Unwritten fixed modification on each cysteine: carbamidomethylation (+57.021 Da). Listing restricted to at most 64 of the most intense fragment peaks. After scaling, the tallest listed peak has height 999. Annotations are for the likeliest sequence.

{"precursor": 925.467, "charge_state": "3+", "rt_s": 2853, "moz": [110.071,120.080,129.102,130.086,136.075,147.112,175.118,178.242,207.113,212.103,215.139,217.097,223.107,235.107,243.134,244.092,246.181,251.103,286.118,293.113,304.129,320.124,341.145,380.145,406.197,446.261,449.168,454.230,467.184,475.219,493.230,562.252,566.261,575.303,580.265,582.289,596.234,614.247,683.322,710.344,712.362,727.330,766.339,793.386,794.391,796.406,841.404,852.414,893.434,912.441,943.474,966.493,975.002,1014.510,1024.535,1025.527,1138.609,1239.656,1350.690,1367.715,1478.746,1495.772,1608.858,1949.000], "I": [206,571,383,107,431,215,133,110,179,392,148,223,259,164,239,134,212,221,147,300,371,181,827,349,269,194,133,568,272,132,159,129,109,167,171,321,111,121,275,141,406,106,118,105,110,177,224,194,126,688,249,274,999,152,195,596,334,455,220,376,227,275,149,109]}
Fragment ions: {"y17++": 975.002, "int PNE": 341.145, "y8": 912.441, "y9": 1025.527, "Imm-F": 120.080, "int PNEL": 454.230, "y11": 1239.656, "Imm-Y": 136.075, "y6": 712.362, "int PN": 212.103, "y1-H2O": 129.102, "y12": 1367.715, "b3-H2O": 304.129, "int SYE": 380.145, "y10": 1138.609, "int PNELQ": 582.289, "int YE": 293.113, "y13": 1495.772, "y17-NH3++": 966.493, "int YEL": 406.197, "int SY-CO": 223.107, "int EL": 243.134, "y13-NH3": 1478.746, "y7": 841.404, "b2-H2O": 217.097, "int SY": 251.103, "y12-NH3": 1350.690, "y1": 147.112, "y2": 246.181, "Imm-H": 110.071, "y18++": 1024.535, "y4": 446.261, "a2": 207.113, "y5": 575.303, "b2": 235.107, "int SYEL": 493.230, "y14": 1608.858, "int TL": 215.139, "int PNELQQ": 710.344, "int NE": 244.092, "b5": 614.247, "b5-H2O": 596.234, "y17": 1949.000, "y1-NH3": 130.086, "b6": 727.330}
Leading candidate: FSSYELVPNELQQTLIAEHEAEVK 99%
PTMs: none; Elemental formula: C124H192N30O42; Calculated monoisotopic mass: 2773.3810 Da; Matched intensity: 82%; Backbone bonds with an ion: 17 of 23; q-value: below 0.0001; Stretches of unproven order: F1-S2, S3-E5, P8-E10, A21-E22

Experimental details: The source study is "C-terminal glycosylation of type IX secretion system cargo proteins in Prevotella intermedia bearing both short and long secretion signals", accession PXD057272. The biological source of the sample is Prevotella intermedia ATCC 25611 = DSM 20706. Experimental condition: strain: ATCC 25611; medium: brain-heart infusion and tryptic soy broth with hemin, vitamin K and cysteine; time: 24 h growth. Cleaved with trypsin. Spectra were acquired on Orbitrap Fusion Lumos.